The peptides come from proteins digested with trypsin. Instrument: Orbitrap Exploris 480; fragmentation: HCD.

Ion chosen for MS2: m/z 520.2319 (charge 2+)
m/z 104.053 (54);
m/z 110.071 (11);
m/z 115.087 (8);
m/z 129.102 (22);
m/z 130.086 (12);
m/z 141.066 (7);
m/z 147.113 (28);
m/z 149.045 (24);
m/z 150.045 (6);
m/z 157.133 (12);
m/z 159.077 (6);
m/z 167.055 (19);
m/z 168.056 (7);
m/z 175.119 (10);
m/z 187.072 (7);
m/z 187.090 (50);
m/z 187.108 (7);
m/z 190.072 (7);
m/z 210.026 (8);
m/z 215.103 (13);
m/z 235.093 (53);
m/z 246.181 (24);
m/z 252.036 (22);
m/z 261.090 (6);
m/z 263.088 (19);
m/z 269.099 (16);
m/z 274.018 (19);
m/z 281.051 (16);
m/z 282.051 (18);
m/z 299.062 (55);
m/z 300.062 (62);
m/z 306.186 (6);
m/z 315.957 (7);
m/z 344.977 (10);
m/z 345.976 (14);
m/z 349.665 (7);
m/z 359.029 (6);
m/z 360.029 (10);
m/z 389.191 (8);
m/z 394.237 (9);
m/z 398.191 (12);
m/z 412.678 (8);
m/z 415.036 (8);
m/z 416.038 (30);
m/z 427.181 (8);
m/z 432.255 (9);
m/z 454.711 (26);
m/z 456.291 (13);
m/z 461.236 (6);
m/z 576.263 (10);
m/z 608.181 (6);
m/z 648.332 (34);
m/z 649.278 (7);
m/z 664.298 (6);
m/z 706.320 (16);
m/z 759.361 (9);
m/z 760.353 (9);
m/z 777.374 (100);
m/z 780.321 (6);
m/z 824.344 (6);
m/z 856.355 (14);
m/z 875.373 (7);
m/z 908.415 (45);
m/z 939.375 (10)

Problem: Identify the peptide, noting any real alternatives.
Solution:
1) MMESEREK (99%)

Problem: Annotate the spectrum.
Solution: 147.113: y1, 432.255: y3, 648.332: y5, 777.374: y6, 389.191: y6 2+, 908.415: y7, 454.711: y7 2+, 263.088: b2, 129.102: y1-H2O, 130.086: y1-NH3, 759.361: y6-H2O, 760.353: y6-NH3, 235.093: a2, 104.053: immonium M
Probably co-isolated: VDTM[Oxidation]DGAADK, 2+, precursor 519.72. Ions: 215.103: b2, 461.236: y5, 576.263: y6, 824.344: y8, 939.375: y9